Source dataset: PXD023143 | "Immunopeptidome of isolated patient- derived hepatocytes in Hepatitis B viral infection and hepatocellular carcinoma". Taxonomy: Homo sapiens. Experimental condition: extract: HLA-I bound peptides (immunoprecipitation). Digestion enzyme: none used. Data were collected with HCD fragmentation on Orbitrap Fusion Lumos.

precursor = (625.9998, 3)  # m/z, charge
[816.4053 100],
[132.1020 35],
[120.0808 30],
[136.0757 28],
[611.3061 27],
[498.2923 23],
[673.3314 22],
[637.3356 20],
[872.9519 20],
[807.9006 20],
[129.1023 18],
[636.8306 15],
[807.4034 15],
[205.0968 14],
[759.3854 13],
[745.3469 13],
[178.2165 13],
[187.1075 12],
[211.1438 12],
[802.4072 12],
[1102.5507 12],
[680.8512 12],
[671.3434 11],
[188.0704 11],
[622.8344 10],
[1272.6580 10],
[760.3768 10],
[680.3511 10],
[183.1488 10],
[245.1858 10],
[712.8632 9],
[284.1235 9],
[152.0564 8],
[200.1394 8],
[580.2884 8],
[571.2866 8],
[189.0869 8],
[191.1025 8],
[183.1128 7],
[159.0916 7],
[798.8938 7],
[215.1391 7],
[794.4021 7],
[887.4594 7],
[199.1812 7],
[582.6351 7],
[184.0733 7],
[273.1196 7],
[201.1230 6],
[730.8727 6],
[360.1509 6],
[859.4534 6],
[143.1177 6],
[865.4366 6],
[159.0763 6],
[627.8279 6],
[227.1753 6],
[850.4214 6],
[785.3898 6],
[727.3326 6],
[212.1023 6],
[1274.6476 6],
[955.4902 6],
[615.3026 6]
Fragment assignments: 120.0808 = imm F, 132.1020 = y1, 159.0763 = internal TG, 183.1128 = internal IS-H2O, 183.1488 = internal PL-CO, 189.0869 = a2, 201.1230 = internal IS, 205.0968 = internal FG, 211.1438 = internal PL, 227.1753 = y2-H2O, 245.1858 = y2, 273.1196 = internal TGN, 360.1509 = internal STGN, 571.2866 = b10-H2O(2+), 580.2884 = b10(2+), 627.8279 = b11-H2O(2+), 636.8306 = b11(2+), 637.3356 = b11(2+) iso1, 671.3434 = b12-H2O(2+), 680.3511 = b12(2+), 680.8512 = b12(2+) iso1, 727.3326 = b6-H2O, 730.8727 = b13(2+), 745.3469 = b6, 759.3854 = b14(2+), 807.4034 = b15-H2O(2+), 807.9006 = b15-NH3(2+), 816.4053 = b15(2+), 872.9519 = b16(2+), 955.4902 = b8, 1102.5507 = b9, 1272.6580 = b11
Possible sequences:
1) ESDRKEPLFGISTGNLI [firm]
Theoretical neutral mass: 1874.9738 Da
Matched intensity: 58%
Backbone bonds with an ion: 10 of 16
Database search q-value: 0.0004
Protein match: Carbamoyl-phosphate synthase [ammonia], mitochondrial (CPS1, P31327)
Residues: 283-299
Taxon: Homo sapiens
Observed mass: 1874.978 Da